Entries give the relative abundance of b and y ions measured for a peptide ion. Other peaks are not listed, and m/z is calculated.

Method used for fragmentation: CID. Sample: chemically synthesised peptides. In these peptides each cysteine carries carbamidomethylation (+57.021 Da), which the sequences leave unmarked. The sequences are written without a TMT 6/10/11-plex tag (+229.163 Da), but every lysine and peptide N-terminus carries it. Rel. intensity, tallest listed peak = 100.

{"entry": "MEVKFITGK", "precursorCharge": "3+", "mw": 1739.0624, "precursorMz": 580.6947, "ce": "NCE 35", "mz_values": [547.328, 534.345, 603.870, 625.915, 473.793, 690.437, 490.253, 654.393, 794.497, 589.322, 647.429, 433.297, 682.904, 376.276, 361.211, 576.381, 1093.648, 188.642, 397.752, 946.580, 1307.780], "intensity_values": [100, 89, 79, 65, 57, 43, 41, 38, 35, 34, 26, 25, 16, 12, 9, 6, 4, 2, 1, 1, 1], "assignment": ["b5^2+", "y3", "b6^2+", "y7^2+", "b4^2+", "y8^2+", "b2", "b7^2+", "y5", "b3", "y4", "y2", "b8^2+", "y1", "b1", "y6^2+", "b5", "y1^2+", "y5^2+", "b4", "b7"]}

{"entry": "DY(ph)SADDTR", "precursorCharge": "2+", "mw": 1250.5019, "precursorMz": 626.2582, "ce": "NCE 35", "mz_values": [976.350, 276.167, 861.323, 577.258, 391.194, 588.227, 345.197, 746.296, 907.319, 1077.397, 506.221, 675.259], "intensity_values": [100, 63, 24, 21, 10, 7, 3, 3, 3, 2, 1, 1], "assignment": ["b6", "y2", "b5", "y5", "y3", "b2", "b1", "b4", "y7", "b7", "y4", "b3"]}

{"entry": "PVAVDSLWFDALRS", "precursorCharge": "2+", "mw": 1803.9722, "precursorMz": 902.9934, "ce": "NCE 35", "mz_values": [561.299, 711.424, 605.299, 798.456, 850.472, 894.447, 1094.563, 446.272, 497.328], "intensity_values": [100, 38, 25, 25, 25, 25, 25, 12, 12], "assignment": ["y5", "b5", "y10^2+", "b6", "b13^2+", "y7", "y9", "y4", "b3"]}

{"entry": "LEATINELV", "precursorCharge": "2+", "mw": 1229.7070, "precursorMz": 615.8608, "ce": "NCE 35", "mz_values": [1000.551, 757.466, 543.334, 231.170, 474.256, 644.382, 871.509], "intensity_values": [100, 41, 23, 9, 9, 9, 9], "assignment": ["b7", "b5", "b3", "y2", "y4", "b4", "b6"]}

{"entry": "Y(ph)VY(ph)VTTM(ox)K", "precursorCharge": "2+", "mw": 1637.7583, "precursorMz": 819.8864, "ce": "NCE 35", "mz_values": [473.200, 376.276, 914.366, 725.406, 1166.573, 624.359, 572.268, 523.311, 1067.505, 1263.497, 1015.414, 1116.462, 824.475, 534.256, 363.207], "intensity_values": [100, 96, 90, 80, 69, 37, 36, 27, 26, 16, 11, 6, 5, 4, 1], "assignment": ["b1", "y1", "b4", "y4", "y7", "y3", "b2", "y2", "y6", "b7", "b5", "b6", "y5", "y6^2+", "y4^2+"]}

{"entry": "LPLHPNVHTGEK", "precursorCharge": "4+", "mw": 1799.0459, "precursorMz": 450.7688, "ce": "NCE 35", "mz_values": [555.809, 553.391, 345.729, 569.340, 370.875, 562.340, 413.578, 332.197, 376.276, 475.600, 690.450, 505.318, 379.896, 440.307, 500.811, 663.387, 343.254, 416.561, 432.586, 486.607, 507.283, 400.727, 624.338, 800.446], "intensity_values": [100, 91, 72, 55, 33, 25, 24, 23, 20, 20, 20, 18, 12, 11, 9, 8, 6, 6, 6, 4, 3, 2, 2, 2], "assignment": ["y8^2+", "b3", "b4^2+", "b8^2+", "y8^3+", "y3", "b9^3+", "y4^2+", "y1", "b11^3+", "b4", "y2", "b8^3+", "b2", "b7^2+", "y4", "b1", "y9^3+", "b10^3+", "y11^3+", "y7^2+", "y5^2+", "y9^2+", "y5"]}

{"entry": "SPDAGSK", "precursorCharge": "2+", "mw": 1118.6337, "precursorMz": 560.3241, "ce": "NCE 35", "mz_values": [529.282, 591.366, 803.446, 317.202, 520.329, 376.276, 463.308, 600.319, 706.393, 744.373, 402.227, 414.255, 657.341], "intensity_values": [100, 58, 42, 23, 16, 9, 6, 4, 4, 4, 3, 2, 2], "assignment": ["b3", "y4", "y6", "b1", "y3", "y1", "y2", "b4", "y5", "b6", "y6^2+", "b2", "b5"]}

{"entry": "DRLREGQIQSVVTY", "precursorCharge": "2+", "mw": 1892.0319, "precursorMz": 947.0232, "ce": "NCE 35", "mz_values": [774.928, 856.486, 805.962, 756.428, 770.483, 663.378, 706.894, 1392.748, 345.197, 1548.849, 501.298, 899.526, 1279.664, 542.807, 599.349, 614.382, 696.356, 937.499, 994.520, 1084.606], "intensity_values": [100, 44, 24, 11, 9, 8, 6, 6, 5, 4, 3, 3, 3, 2, 2, 1, 1, 1, 1, 1], "assignment": ["y13^2+", "b13^2+", "b12^2+", "b11^2+", "b4", "b9^2+", "b10^2+", "y12", "b1", "y13", "b2", "b5", "y11", "b7^2+", "b8^2+", "b3", "y6", "y8", "y9", "b7"]}

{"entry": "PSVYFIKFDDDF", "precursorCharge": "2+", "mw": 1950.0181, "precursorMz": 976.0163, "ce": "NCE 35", "mz_values": [778.450, 893.477, 835.963, 647.402, 1438.709, 936.539, 720.936, 676.387, 1015.493, 1275.646, 513.323, 823.455, 414.255, 1128.578, 719.858, 1440.865, 1537.778, 812.908, 1293.797, 1624.810, 396.140, 769.392], "intensity_values": [100, 71, 64, 25, 19, 15, 14, 12, 12, 12, 11, 11, 7, 6, 3, 3, 3, 2, 2, 2, 1, 1], "assignment": ["b9^2+", "b11^2+", "b10^2+", "b7^2+", "y9", "b6", "b8^2+", "b4", "y6", "y8", "b3", "b5", "b2", "y7", "y9^2+", "b8", "y10", "y11^2+", "b7", "y11", "y3", "y10^2+"]}